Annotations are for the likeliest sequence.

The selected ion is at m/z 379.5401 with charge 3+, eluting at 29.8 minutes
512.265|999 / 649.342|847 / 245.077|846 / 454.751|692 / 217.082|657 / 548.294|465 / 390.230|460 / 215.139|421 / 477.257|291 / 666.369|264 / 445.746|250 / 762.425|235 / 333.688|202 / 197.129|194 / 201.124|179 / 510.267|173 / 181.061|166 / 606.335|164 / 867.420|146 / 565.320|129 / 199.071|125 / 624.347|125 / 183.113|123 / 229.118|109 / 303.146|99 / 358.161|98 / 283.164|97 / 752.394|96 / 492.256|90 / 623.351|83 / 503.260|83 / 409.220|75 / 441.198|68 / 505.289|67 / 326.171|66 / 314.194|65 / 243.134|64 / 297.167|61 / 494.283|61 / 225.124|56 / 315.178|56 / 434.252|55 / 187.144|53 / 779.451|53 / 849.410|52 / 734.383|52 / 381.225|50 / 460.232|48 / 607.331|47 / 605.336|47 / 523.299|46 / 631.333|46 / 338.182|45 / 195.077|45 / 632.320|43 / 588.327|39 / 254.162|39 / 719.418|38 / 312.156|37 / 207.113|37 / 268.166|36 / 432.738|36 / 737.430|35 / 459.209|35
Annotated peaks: [(494.283, "y3+"), (565.320, "y4+"), (283.164, "y4++"), (666.369, "y5+"), (333.688, "y5++"), (779.451, "y6+"), (390.230, "y6++"), (454.751, "y7++"), (512.265, "y8++"), (229.118, "b2+"), (358.161, "b3+"), (314.194, "y2-NH3+"), (477.257, "y3-NH3+"), (548.294, "y4-NH3+"), (649.342, "y5-NH3+"), (762.425, "y6-NH3+"), (381.225, "y6-H2O++"), (445.746, "y7-H2O++"), (503.260, "y8-H2O++"), (201.124, "a2+"), (187.144, "internal LT-CO"), (197.129, "internal LT-H2O"), (215.139, "internal LT"), (217.082, "internal DE-CO"), (225.124, "internal EL-H2O"), (243.134, "internal EL"), (245.077, "internal DE"), (459.209, "internal DELT"), (492.256, "internal TAYR")]
Assignment: IDELTAYRR [very strong]
Molecular formula: C49H81N15O16
Bonds covered: 6 of 8
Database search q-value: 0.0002
Source protein: Oxidoreductase, FAD-binding (CT1139, Q8KDB5)
Taxon: Chlorobaculum tepidum
Observed mass: 1135.598 Da

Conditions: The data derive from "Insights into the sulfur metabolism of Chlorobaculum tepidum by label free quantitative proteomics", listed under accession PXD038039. The sample was sourced from Chlorobaculum tepidum TLS. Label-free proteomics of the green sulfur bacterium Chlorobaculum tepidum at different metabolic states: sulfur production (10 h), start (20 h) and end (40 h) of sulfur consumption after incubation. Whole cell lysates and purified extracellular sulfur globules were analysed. The sample: material: extracellular sulfur globules; time: 40 hours post incubation. Enzyme: trypsin. The peptide ions were fragmented by HCD.